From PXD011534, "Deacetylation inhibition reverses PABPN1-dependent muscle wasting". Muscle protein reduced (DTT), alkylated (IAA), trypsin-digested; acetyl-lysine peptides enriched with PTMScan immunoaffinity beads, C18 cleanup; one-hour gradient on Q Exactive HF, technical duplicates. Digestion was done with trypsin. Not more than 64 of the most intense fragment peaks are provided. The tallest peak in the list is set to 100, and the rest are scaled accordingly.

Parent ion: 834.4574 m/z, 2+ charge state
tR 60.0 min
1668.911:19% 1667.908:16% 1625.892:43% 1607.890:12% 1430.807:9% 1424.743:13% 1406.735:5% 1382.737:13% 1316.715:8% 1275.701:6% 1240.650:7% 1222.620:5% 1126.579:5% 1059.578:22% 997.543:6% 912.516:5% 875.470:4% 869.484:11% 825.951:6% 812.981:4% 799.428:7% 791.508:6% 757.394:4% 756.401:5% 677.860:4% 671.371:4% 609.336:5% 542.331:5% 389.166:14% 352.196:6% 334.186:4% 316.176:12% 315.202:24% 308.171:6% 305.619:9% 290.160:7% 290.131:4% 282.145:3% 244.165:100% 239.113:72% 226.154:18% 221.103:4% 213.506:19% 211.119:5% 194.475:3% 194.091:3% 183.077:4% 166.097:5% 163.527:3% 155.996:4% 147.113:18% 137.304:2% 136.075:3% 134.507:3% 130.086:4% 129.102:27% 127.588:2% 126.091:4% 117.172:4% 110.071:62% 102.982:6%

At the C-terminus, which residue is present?
Lysine (K).

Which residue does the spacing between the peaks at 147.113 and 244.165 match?
It works out to 97.052, which fits proline (P) (residue mass 97.053).

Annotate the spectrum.
mz,ion
147.113,y1 +K
244.165,y2 +P
315.202,y3 +A
542.331,y5 +NL
671.371,y6 +E
799.428,y7 +Q
912.516,y8 +L
1059.578,y9 +F
1316.715,y11 +SK(ac)
239.113,b2 +HT
352.196,b3 +I
609.336,b5 +SK(ac)
756.401,b6 +F
869.484,b7 +L
997.543,b8 +Q
1126.579,b9 +E
1424.743,b12 +NLA
129.102,y1-H2O
130.086,y1-NH3
226.154,y2-H2O
221.103,b2-H2O
334.186,b3-H2O
1222.620,b10-H2O
1406.735,b12-H2O
211.119,a2
825.951,parent-NH3²⁺
1667.908,parent
110.071,imm(H)
126.091,imm(K(ac)-NH3)
1668.911,parent 13C

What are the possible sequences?
HTISK(ac)FLQENLAPK
Match confidence: 99%

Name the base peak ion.
The peak at m/z 244.165 is the ion y2, which here means the last 2 residues (PK), charge 1+.